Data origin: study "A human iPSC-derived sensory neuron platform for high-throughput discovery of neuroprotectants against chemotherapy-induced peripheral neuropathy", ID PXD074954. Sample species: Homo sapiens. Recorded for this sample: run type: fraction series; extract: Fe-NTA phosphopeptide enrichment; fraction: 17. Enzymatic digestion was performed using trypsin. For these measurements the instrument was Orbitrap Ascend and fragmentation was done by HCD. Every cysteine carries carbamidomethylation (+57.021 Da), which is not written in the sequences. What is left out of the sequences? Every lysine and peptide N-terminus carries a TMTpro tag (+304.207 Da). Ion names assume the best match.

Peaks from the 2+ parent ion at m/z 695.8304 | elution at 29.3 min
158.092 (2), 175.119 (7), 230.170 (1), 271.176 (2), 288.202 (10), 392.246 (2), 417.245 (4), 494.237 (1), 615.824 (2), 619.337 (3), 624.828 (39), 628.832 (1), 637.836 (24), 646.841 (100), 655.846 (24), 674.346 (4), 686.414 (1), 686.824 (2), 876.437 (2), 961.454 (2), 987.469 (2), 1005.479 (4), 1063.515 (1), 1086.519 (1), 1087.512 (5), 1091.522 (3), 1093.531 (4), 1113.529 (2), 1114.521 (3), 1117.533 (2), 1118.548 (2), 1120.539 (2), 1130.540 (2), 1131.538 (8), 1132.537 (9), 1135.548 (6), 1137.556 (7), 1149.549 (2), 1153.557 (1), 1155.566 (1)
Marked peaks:
ion	m/z
precursor-H3PO4++	646.84
y2	288.20
y1	175.12
y5	674.35
b7-H3PO4	1005.48
y3	417.25
b4-H3PO4	619.34
precursor-H2O++	686.82
b1	392.25
y2-NH3	271.18
y1-NH3	158.09
b6-H3PO4	876.44
Peptide candidates:
#1 SGTS[Phospho]QEELR (moderate, 65%)
#2 SGT[Phospho]SQEELR (very weak, 30%)
Protein's organism: Homo sapiens | Neutral mass: 1389.646 Da